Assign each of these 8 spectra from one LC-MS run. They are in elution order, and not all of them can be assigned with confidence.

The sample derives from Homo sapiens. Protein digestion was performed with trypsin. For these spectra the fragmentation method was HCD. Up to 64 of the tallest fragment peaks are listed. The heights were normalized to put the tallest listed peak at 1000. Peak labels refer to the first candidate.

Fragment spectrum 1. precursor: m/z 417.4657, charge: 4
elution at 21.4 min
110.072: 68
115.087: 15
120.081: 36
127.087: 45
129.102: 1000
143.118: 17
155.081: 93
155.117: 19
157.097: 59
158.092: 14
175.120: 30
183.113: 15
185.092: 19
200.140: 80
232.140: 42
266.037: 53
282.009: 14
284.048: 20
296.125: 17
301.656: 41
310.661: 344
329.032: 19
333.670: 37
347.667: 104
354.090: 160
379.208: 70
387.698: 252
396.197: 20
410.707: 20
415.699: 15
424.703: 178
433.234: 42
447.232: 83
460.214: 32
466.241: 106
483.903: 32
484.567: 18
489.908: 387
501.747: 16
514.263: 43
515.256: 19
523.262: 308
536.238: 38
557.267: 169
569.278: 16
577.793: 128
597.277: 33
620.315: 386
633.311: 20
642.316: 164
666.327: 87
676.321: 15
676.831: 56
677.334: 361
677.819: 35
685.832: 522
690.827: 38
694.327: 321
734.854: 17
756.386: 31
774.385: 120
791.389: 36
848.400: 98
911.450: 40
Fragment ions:
175.120	y1
232.140	y2
379.208	y3
466.241	y4
523.262	y5
620.315	y6
310.661	y6^2+
677.334	y7
774.385	y8
387.698	y8^2+
911.450	y9
577.793	y11^2+
642.316	y12^2+
685.832	y13^2+
489.908	y14^3+
200.140	b2
447.232	b8^2+
158.092	y1-NH3
301.656	y6-H2O^2+
569.278	y11-NH3^2+
633.311	y12-H2O^2+
676.831	y13-H2O^2+
183.113	b2-NH3
127.087	int PG-CO
155.081	int PG
157.097	int PS-CO
185.092	int PS
460.214	int SESR
557.267	int PSESR
694.327	int PSESRH
110.072	immonium H
120.081	immonium F
Top candidate: AKPSESRHPGPGSFGR
Conf.: 0.98
Intensity explained: 66%
From protein: Ephrin-B3 (EFNB3, Q15768)
Residues: 256-271
Species: Homo sapiens
Measured neutral mass: 1665.834 Da

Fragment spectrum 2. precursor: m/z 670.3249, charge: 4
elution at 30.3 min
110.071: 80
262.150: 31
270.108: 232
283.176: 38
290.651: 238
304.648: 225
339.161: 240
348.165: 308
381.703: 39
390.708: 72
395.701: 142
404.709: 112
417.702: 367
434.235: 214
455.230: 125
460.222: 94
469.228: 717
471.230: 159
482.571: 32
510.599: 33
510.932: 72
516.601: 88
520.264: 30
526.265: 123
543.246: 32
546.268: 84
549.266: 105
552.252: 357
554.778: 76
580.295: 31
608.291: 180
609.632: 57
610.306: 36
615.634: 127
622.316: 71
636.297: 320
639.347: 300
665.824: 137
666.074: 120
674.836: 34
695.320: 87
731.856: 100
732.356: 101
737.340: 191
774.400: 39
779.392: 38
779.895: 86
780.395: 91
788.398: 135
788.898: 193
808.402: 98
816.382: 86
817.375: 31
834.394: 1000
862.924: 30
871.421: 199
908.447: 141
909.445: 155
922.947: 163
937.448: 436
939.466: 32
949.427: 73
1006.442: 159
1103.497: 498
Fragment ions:
262.150	y2
434.235	y4
549.266	y5
636.297	y6
737.340	y7
834.394	y8
417.702	y8^2+
949.427	y9
1006.442	y10
1103.497	y11
552.252	y11^2+
665.824	y13^2+
871.421	y17^2+
471.230	b5
608.291	b6
304.648	b6^2+
695.320	b7
348.165	b7^2+
808.402	b8
404.709	b8^2+
937.448	b9
469.228	b9^2+
546.268	b11^2+
610.306	b12^2+
674.836	b13^2+
731.856	b14^2+
788.398	b15^2+
922.947	b18^2+
615.634	b18^3+
816.382	y8-H2O
817.375	y8-NH3
543.246	y11-H2O^2+
339.161	b7-H2O^2+
395.701	b8-H2O^2+
460.222	b9-H2O^2+
779.392	b15-H2O^2+
779.895	b15-NH3^2+
580.295	a6
666.074	precursor-NH3^4+
270.108	int PGD
283.176	int PGK
526.265	int PGKEN
639.347	int PGKENL
110.071	immonium H
732.356	b14^2+ isotope
780.395	b15-NH3^2+ isotope
788.898	b15^2+ isotope
Top candidate: DRGAAHSLEPGKENLPGDPTSN[Deamidated]ATSR
Conf.: 0.99
Intensity explained: 87%
From protein: Ephrin-B3 (EFNB3, Q15768)
Residues: 189-214
Species: Homo sapiens
Measured neutral mass: 2677.270 Da

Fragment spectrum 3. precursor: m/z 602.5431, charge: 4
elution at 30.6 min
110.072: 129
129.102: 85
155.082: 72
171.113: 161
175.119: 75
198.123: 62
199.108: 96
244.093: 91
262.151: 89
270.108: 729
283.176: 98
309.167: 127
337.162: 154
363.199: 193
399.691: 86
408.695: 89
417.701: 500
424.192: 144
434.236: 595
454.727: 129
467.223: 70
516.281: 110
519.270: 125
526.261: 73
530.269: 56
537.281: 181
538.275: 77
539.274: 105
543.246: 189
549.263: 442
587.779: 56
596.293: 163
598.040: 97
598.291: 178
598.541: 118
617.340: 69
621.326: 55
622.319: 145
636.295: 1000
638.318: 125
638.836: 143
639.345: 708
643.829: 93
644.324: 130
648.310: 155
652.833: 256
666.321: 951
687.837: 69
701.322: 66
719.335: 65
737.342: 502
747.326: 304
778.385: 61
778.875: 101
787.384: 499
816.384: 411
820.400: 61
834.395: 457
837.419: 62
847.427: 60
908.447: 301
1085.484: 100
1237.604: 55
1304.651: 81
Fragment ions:
175.119	y1
262.151	y2
363.199	y3
434.236	y4
549.263	y5
636.295	y6
737.342	y7
834.395	y8
417.701	y8^2+
337.162	b4
424.192	b5
537.281	b6
666.321	b7
820.400	b9
539.274	b11^2+
596.293	b12^2+
1304.651	b13
652.833	b13^2+
787.384	b16^2+
719.335	y7-H2O
816.384	y8-H2O
408.695	y8-H2O^2+
1085.484	y11-H2O
543.246	y11-H2O^2+
519.270	b6-H2O
648.310	b7-H2O
530.269	b11-H2O^2+
587.779	b12-NH3^2+
643.829	b13-H2O^2+
644.324	b13-NH3^2+
778.385	b16-H2O^2+
778.875	b16-NH3^2+
309.167	a4
598.040	precursor-H2O^4+
598.291	precursor-NH3^4+
155.082	int PG
171.113	int PT-CO
199.108	int PT
244.093	int EN
270.108	int PGD
283.176	int PGK
467.223	int HSLE
526.261	int PGKEN
639.345	int PGKENL
110.072	immonium H
598.541	precursor-NH3^4+ isotope
Top candidate: GAAHSLEPGKENLPGDPTSN[Deamidated]ATSR
Conf.: 0.99
Intensity explained: 84%
From protein: Ephrin-B3 (EFNB3, Q15768)
Residues: 191-214
Species: Homo sapiens
Measured neutral mass: 2406.143 Da

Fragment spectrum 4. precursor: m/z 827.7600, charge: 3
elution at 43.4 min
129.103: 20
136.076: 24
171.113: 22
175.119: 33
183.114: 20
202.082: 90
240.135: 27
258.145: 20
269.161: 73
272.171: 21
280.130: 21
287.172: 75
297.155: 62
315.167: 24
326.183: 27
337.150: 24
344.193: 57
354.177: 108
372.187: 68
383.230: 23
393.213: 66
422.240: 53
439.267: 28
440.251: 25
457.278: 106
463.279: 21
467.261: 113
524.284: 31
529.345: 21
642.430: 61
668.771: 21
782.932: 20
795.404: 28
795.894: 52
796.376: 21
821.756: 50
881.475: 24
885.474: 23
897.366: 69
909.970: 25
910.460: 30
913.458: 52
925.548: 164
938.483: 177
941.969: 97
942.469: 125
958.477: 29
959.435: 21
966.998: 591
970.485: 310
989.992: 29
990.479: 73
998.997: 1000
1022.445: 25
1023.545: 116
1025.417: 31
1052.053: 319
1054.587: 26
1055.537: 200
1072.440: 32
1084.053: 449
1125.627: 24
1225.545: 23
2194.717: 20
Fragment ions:
175.119	y1
529.345	y5
642.430	y6
925.548	y9
463.279	y9^2+
1054.587	y10
1125.627	y11
782.932	y15^2+
913.458	y18^2+
941.969	y19^2+
970.485	y20^2+
998.997	y21^2+
1055.537	y22^2+
1084.053	y23^2+
202.082	b3
315.167	b4
372.187	b5
938.483	y20-CH4SO^2+
966.998	y21-CH4SO^2+
989.992	y21-H2O^2+
990.479	y21-NH3^2+
1023.545	y22-CH4SO^2+
1052.053	y23-CH4SO^2+
297.155	b4-H2O
354.177	b5-H2O
467.261	b6-H2O
524.284	b7-H2O
287.172	a4
344.193	a5
821.756	precursor-H2O^3+
171.113	int LG
240.135	int GSL-H2O
258.145	int GSL
942.469	y19^2+ isotope
Top candidate: GGSLGLGGGGGM[Oxidation]GPREAEPGELGIALR
Conf.: 0.99
Intensity explained: 82%
From protein: Ephrin-B3 (EFNB3, Q15768)
Residues: 272-298
Species: Homo sapiens
Measured neutral mass: 2480.258 Da

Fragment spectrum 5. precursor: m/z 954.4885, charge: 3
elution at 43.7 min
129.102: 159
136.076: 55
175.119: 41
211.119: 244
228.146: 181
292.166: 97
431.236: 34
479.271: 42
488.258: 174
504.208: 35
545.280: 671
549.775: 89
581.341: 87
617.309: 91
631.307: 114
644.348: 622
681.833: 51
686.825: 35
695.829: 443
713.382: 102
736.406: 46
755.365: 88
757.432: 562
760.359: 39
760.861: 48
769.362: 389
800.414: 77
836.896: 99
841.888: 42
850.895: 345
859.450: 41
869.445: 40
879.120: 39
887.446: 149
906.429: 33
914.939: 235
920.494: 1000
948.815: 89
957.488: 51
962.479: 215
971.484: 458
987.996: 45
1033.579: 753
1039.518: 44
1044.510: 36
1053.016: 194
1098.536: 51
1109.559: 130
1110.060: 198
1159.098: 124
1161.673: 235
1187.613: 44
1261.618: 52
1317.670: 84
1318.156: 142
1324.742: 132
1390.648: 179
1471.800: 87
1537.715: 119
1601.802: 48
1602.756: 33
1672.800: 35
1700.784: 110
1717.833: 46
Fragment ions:
175.119	y1
431.236	y4
488.258	y5
545.280	y6
644.348	y7
757.432	y8
920.494	y9
1033.579	y10
1161.673	y11
581.341	y11^2+
1324.742	y12
1471.800	y13
736.406	y13^2+
1317.670	y24^2+
228.146	b2
479.271	b5
713.382	b7
800.414	b8
887.446	b9
1098.536	b11
549.775	b11^2+
1261.618	b12
631.307	b12^2+
1390.648	b13
695.829	b13^2+
1537.715	b14
769.362	b14^2+
1700.784	b15
850.895	b15^2+
914.939	b16^2+
971.484	b17^2+
1053.016	b18^2+
1109.559	b19^2+
1159.098	b20^2+
1187.613	b21^2+
211.119	b2-NH3
869.445	b9-H2O
686.825	b13-H2O^2+
760.359	b14-H2O^2+
841.888	b15-H2O^2+
906.429	b16-NH3^2+
962.479	b17-H2O^2+
1044.510	b18-NH3^2+
859.450	a9
948.815	precursor-NH3^3+
292.166	int YK
504.208	int PNYE
136.076	immonium Y
760.861	b14-H2O^2+ isotope
1110.060	b19^2+ isotope
Top candidate: ARPPGPHSSPNYEFYKLYLVGGAQGR
Conf.: 0.99
Intensity explained: 91%
From protein: Ephrin-B3 (EFNB3, Q15768)
Residues: 65-90
Species: Homo sapiens
Measured neutral mass: 2860.444 Da

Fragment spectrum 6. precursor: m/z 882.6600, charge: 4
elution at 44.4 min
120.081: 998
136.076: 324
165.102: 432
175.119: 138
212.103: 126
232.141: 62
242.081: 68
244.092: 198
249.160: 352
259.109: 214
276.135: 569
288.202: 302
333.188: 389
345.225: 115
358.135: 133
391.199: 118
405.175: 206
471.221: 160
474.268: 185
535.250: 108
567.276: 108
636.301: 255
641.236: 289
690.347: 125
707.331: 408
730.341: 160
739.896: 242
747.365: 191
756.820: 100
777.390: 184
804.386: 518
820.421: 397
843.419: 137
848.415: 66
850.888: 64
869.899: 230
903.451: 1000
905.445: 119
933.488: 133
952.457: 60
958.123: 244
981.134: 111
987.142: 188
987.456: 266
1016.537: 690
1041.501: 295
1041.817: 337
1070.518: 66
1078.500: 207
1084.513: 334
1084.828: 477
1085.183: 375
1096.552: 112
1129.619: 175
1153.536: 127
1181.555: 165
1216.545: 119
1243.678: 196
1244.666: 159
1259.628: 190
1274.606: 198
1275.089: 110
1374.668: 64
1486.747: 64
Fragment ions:
175.119	y1
333.188	y3
535.250	y5
636.301	y6
707.331	y7
820.421	y8
933.488	y9
1096.552	y10
1259.628	y11
1374.668	y12
1084.513	y18^2+
1181.555	y20^2+
1274.606	y21^2+
958.123	y24^3+
987.142	y25^3+
1041.501	y26^3+
276.135	b2
405.175	b3
747.365	y13-H2O^2+
259.109	b2-NH3
212.103	int PN
120.081	immonium F
136.076	immonium Y
Top candidate: FQEYSPNLWGHEFRSHHDYYIIATSDGTR as its M+1 isotope
Conf.: 0.60
Could also be: FQEYSPN[Deamidated]LWGHEFRSHHDYYIIATSDGTR (confidence 0.30)
From protein: Ephrin-B3 (EFNB3, Q15768)
Residues: 117-145
Species: Homo sapiens
Measured neutral mass: 3526.611 Da (M+1 peak)

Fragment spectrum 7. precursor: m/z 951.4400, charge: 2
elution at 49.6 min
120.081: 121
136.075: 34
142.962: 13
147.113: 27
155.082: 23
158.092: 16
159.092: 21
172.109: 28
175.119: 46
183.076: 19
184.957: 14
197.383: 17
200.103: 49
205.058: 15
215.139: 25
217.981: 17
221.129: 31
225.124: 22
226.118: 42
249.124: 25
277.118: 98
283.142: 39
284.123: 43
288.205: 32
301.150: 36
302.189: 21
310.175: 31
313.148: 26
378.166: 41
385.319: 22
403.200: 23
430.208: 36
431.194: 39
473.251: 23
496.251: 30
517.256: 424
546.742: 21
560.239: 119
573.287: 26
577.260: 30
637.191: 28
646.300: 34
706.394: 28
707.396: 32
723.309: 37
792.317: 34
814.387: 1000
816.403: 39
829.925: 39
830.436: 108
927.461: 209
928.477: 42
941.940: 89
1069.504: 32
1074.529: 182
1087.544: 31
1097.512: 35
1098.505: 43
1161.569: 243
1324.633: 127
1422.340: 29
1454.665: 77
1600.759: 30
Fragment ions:
175.119	y1
517.256	y5
646.300	y6
814.387	y8
927.461	y9
1074.529	y10
1161.569	y11
1324.633	y12
1600.759	y14
200.103	b2
301.150	b3
577.260	b5
158.092	y1-NH3
183.076	b2-NH3
283.142	b3-H2O
284.123	b3-NH3
430.208	b4-H2O
431.194	b4-NH3
560.239	b5-NH3
1069.504	b9-H2O
172.109	a2
941.940	precursor-H2O^2+
221.129	int TF-CO
249.124	int TF
277.118	int FE
378.166	int TFE
120.081	immonium F
136.075	immonium Y
Top candidate: QATFEYSFIPAEPMGGR as its M+1 isotope
Conf.: 0.90
Intensity explained: 75%
From protein: Translocon-associated protein subunit alpha (SSR1, P43307)
Residues: 151-167
Species: Homo sapiens
Measured neutral mass: 1900.865 Da (M+1 peak)

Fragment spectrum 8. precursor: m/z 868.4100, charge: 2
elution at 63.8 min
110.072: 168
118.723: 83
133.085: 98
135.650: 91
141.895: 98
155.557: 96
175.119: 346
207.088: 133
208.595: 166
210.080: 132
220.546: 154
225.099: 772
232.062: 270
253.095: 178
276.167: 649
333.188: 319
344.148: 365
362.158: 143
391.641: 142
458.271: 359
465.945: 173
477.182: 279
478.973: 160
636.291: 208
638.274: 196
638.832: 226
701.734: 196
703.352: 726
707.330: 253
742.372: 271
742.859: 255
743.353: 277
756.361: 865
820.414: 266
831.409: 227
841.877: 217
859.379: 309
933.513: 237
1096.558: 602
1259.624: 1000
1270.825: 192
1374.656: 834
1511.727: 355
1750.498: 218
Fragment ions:
175.119	y1
276.167	y2
333.188	y3
636.291	y6
707.330	y7
820.414	y8
933.513	y9
1096.558	y10
1259.624	y11
1374.656	y12
1511.727	y13
756.361	y13^2+
225.099	b2
362.158	b3
477.182	b4
207.088	b2-H2O
344.148	b3-H2O
253.095	int HD
110.072	immonium H
Top candidate: SHHDYYIIATSDGTR
Conf.: 0.99
Intensity explained: 60%
From protein: Ephrin-B3 (EFNB3, Q15768)
Residues: 131-145
Species: Homo sapiens
Measured neutral mass: 1734.805 Da